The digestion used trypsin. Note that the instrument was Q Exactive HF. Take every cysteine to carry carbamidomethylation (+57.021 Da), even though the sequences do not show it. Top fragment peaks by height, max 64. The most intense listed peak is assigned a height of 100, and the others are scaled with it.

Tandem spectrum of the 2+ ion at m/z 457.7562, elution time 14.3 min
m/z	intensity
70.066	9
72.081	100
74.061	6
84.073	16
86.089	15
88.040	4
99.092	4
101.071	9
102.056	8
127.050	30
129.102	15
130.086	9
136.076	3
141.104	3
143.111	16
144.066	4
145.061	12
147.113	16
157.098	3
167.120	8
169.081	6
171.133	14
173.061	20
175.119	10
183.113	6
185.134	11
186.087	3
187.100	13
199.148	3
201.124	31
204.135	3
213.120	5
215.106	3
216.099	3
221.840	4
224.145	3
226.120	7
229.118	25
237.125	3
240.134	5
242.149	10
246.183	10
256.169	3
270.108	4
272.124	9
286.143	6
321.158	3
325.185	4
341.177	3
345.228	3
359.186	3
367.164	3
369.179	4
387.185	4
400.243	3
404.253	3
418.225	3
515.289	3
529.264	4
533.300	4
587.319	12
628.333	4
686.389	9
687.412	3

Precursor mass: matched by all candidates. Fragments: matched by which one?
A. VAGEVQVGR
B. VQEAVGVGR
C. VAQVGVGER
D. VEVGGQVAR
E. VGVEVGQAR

The peptide is VEVGGQVAR (D). Matches among the b and y ions: 1 for A, 1 for B, 1 for C, 5 for D and 3 for E.

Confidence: good
Labelled peaks: [(175.119, "y1"), (345.228, "y3"), (587.319, "y6"), (686.389, "y7"), (229.118, "b2"), (201.124, "a2"), (72.081, "imm V"), (101.071, "imm Q"), (102.056, "imm E")]